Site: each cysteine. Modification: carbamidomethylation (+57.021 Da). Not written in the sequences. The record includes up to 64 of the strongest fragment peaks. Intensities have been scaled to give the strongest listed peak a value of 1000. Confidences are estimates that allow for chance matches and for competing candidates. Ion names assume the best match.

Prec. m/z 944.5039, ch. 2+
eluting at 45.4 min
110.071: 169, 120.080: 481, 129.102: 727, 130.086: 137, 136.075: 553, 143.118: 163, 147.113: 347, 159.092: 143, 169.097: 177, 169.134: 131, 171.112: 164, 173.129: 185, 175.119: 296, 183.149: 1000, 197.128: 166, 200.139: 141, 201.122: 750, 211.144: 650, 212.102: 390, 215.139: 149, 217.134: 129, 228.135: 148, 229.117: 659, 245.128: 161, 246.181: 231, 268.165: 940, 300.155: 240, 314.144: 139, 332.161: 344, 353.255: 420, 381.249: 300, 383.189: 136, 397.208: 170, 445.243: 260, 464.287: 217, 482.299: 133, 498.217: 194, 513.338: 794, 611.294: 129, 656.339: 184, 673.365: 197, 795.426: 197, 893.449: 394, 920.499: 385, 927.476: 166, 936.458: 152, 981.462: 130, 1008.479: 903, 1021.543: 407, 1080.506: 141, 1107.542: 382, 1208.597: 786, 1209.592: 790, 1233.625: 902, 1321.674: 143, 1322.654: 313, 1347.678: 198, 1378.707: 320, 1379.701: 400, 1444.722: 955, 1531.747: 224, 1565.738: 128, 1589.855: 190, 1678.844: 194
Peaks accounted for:
- y1 +K, 147.11
- y2 +V, 246.18
- y5 +PGI, 513.34
- y6 +C, 673.37
- y8 +GY, 893.45
- y9 +N(+0.98), 1008.48
- y10 +V, 1107.54
- y11 +T, 1208.60
- y12 +I, 1321.67
- y13 +G, 1378.71
- b2 +DL, 229.12
- b3 +A, 300.16
- b4 +P, 397.21
- y1-H2O, 129.10
- y1-NH3, 130.09
- y6-NH3, 656.34
- a2, 201.12
- internal-PLG, 268.17
- internal-PLGI, 381.25
- internal-PLGIT, 482.30
- imm(Y), 136.08
- y11 M+1, 1209.59
- y13 M+1, 1379.70
Possible identities:
- DLAPLGITVN(+0.98)GYCPGIVK 99%
PTMs: deamidation on N10 | Monoisotopic mass: 1886.9812 Da | Mass error: +6.4 ppm | Backbone bonds with an ion: 13 of 17 | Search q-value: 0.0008 | Measured neutral mass: 1886.993 Da | Order not shown by the fragments: D1-L2, G11-Y12, P14-I16

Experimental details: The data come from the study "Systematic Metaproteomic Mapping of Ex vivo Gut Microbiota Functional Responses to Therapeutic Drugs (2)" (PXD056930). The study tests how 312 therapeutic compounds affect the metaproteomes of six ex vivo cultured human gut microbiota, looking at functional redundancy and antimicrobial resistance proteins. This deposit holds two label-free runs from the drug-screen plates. Sample details: organism: human gut metagenome; material: feces (ex vivo cultured gut microbiota). Proteins were digested with trypsin. Fragmentation: HCD; instrument: Orbitrap Exploris 480.